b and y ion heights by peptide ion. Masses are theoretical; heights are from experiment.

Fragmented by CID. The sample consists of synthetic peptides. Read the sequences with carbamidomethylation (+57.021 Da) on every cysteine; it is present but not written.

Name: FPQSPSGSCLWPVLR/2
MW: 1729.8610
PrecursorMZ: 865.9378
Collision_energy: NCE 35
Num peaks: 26
288.203 2 y2
373.187 5 b3
387.271 1 y3
460.219 16 b4
484.324 76 y4
636.332 22 y11++
644.304 2 b6
670.404 29 y5
679.848 9 y12++
701.325 2 b7
743.877 4 y13++
783.488 13 y6
788.357 5 b8
792.404 51 y14++
943.518 10 y7
948.388 1 b9
1030.550 7 y8
1061.472 8 b10
1087.572 11 y9
1174.604 9 y10
1247.551 26 b11
1271.656 100 y11
1358.688 38 y12
1443.673 2 b13
1486.747 10 y13
1556.757 5 b14

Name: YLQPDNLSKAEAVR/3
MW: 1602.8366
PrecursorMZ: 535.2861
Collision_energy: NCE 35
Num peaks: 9
277.155 13 b2
345.224 1 y3
405.213 13 b3
437.261 22 y8++
494.283 2 y9++
600.323 100 y11++
664.352 64 y12++
665.836 10 b12++
720.894 4 y13++

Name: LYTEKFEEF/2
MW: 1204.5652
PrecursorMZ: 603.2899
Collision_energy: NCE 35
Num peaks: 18
277.155 42 b2
295.129 5 y2
378.202 6 b3
424.171 2 y3
456.229 20 b7++
465.216 5 y7++
507.245 4 b4
520.750 12 b8++
546.748 3 y8++
571.240 10 y4
635.340 5 b5
699.335 9 y5
782.408 5 b6
828.377 11 y6
911.451 28 b7
929.425 100 y7
1040.494 38 b8
1092.488 3 y8

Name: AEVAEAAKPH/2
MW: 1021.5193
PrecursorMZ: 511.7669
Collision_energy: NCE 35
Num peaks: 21
156.077 6 y1
201.087 39 b2
253.130 32 y2
300.155 40 b3
326.674 8 y6++
362.193 19 y7++
371.193 18 b4
381.224 27 y3
411.727 100 y8++
434.232 2 b9++
452.262 49 y4
476.248 10 y9++
500.235 19 b5
523.299 59 y5
571.272 17 b6
642.309 29 b7
652.341 72 y6
723.378 84 y7
770.404 9 b8
822.447 25 y8
867.457 5 b9

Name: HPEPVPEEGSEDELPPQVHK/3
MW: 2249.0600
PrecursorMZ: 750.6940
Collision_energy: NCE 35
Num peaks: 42
235.119 3 b2
284.172 2 y2
329.171 2 b6++
353.206 11 y6++
383.240 2 y3
409.748 3 y7++
458.214 3 b8++
474.269 2 y8++
486.725 2 b9++
531.783 3 y9++
560.283 15 b5
594.762 2 b11++
596.304 2 y10++
608.352 7 y5
639.820 1 y11++
652.276 3 b12++
657.336 1 b6
668.331 5 y12++
705.404 100 y6
716.797 11 b13++
732.852 10 y13++
773.339 13 b14++
786.378 4 b7
797.373 5 y14++
818.488 8 y7
821.865 1 b15++
845.900 5 y15++
915.421 5 b8
934.421 2 b17++
943.960 22 y17++
947.531 2 y8
972.442 3 b9
983.955 3 b18++
1008.481 11 y18++
1052.484 8 b19++
1057.008 9 y19++
1059.474 3 b10
1062.558 5 y9
1188.517 4 b11
1303.544 2 b12
1432.586 5 b13
1545.670 6 b14

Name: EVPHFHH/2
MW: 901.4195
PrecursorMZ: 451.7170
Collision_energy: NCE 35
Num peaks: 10
156.077 7 y1
229.118 7 b2
289.135 2 y4++
337.662 100 y5++
374.182 6 b6++
387.196 5 y6++
440.204 4 y3
577.263 2 y4
674.316 25 y5
747.357 8 b6

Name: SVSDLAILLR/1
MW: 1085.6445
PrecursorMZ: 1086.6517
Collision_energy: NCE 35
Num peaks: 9
401.287 2 y3
514.371 2 y4
573.288 3 b6
585.408 3 y5
686.372 4 b7
698.492 100 y6
799.456 2 b8
813.519 4 y7
900.551 1 y8

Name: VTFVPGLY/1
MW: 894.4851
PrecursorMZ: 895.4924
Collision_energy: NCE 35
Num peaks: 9
295.165 2 y2
348.192 1 b3
447.260 4 b4
449.239 100 y4
544.313 1 b5
548.308 6 y5
601.334 4 b6
695.376 3 y6
714.419 66 b7

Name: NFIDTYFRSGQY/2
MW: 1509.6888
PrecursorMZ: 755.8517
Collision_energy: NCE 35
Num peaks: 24
262.119 18 b2
310.140 4 y2
367.161 3 y3
375.203 46 b3
454.193 20 y4
490.230 12 b4
529.259 1 b8++
568.754 1 y9++
572.775 2 b9++
591.277 20 b5
601.285 3 b10++
610.294 69 y5
625.296 18 y10++
665.315 57 b11++
698.830 5 y11++
901.409 22 b7
920.426 40 y7
1021.474 34 y8
1057.510 72 b8
1136.501 100 y9
1144.542 14 b9
1201.564 13 b10
1249.585 54 y10
1329.622 4 b11

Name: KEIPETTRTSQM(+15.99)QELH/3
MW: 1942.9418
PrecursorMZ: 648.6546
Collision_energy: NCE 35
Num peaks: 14
258.145 3 b2
269.161 4 y2
371.229 10 b3
597.324 1 b5
674.320 6 y11++
709.851 5 b12++
738.841 3 y12++
773.880 2 b13++
787.367 100 y13++
838.401 18 b14++
843.909 33 y14++
894.943 34 b15++
908.431 46 y15++
1418.694 4 b12

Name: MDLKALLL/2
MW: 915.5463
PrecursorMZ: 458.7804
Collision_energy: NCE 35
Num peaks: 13
132.102 6 y1
245.186 33 y2
247.075 20 b2
358.270 2 y3
360.159 8 b3
393.233 35 b7++
429.307 4 y4
488.254 2 b4
557.402 11 y5
559.291 2 b5
670.486 38 y6
672.375 20 b6
785.513 100 y7

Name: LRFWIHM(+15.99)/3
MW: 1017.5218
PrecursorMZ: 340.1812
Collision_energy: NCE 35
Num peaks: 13
166.053 15 y1
208.602 12 y3++
270.192 23 b2
301.641 78 y4++
303.112 59 y2
358.716 9 b5++
375.176 16 y5++
416.196 100 y3
417.261 28 b3
427.245 31 b6++
453.226 37 y6++
602.276 7 y4
603.340 12 b4

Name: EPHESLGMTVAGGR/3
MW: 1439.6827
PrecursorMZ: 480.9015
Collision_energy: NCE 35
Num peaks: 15
230.137 22 y5++
280.661 8 y6++
289.162 53 y3
290.622 6 b5++
360.199 100 y4
441.195 11 b8++
459.267 22 y5
491.719 14 b9++
539.271 6 y11++
541.253 97 b10++
560.315 11 y6
576.771 83 b11++
605.282 6 b12++
881.382 6 b8
982.430 6 b9